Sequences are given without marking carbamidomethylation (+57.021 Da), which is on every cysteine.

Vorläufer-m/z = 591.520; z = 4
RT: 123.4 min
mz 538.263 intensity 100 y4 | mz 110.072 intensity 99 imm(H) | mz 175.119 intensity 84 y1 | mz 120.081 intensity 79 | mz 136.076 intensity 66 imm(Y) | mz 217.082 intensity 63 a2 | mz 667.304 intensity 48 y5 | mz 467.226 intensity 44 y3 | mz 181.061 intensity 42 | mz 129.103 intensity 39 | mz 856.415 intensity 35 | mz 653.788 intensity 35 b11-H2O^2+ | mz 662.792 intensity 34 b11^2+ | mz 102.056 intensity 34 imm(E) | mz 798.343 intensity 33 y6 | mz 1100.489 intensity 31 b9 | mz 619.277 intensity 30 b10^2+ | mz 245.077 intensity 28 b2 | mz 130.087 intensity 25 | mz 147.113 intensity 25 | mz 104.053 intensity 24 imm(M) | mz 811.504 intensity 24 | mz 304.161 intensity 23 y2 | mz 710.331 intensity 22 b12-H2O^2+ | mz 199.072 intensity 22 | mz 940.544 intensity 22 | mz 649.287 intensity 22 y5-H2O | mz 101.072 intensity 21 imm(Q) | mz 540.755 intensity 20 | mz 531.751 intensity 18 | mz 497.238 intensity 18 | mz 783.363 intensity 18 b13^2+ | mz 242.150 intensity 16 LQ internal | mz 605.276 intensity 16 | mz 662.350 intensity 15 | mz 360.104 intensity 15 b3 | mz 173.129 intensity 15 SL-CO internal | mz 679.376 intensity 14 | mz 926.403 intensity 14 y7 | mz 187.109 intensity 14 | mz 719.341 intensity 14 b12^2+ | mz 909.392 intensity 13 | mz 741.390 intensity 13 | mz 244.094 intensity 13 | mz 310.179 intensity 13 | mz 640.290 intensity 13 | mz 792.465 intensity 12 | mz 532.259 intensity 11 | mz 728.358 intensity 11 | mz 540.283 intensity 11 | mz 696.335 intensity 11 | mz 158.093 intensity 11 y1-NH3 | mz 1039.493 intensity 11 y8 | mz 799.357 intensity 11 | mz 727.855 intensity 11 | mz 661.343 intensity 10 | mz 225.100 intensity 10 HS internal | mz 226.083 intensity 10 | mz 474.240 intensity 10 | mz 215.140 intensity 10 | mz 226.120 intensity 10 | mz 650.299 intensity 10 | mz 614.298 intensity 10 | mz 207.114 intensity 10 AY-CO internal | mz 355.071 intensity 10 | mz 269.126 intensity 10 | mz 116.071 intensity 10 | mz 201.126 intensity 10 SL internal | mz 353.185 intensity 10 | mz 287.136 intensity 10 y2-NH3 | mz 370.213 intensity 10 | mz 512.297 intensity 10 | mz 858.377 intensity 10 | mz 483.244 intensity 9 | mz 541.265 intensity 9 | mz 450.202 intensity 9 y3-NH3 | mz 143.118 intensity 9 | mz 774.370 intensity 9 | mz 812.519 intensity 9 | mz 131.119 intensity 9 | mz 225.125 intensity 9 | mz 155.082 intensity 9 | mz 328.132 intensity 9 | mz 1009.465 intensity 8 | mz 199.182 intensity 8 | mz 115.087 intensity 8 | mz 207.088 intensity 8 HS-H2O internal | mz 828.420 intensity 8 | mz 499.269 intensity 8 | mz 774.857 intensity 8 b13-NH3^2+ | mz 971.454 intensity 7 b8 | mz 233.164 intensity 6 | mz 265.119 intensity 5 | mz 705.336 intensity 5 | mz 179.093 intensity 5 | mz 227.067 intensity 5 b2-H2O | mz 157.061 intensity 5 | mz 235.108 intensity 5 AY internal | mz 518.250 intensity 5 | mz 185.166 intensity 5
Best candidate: DEDVQRDLEHSLQMEAYER
Estimated confidence: firm, 99%
Competing matches: none
Modified residues: none
Molecular formula: C97H151N29O38S
Calculated mass: 2362.0496 Da
Intensity explained: 54%
Protein's organism: Homo sapiens
Precursor neutral mass: 2362.051 Da
Residues the ladder does not order: D1-E2, V4-L8

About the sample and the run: Sample: Homo sapiens. Experimental condition: material: fibroblast cells; treatment: interleukin 1-beta; extract: nuclear protein fraction; method: data-dependent LC-MS/MS, Q Exactive, label-free. Proteolytic enzyme: trypsin. Precursor fragmentation: HCD.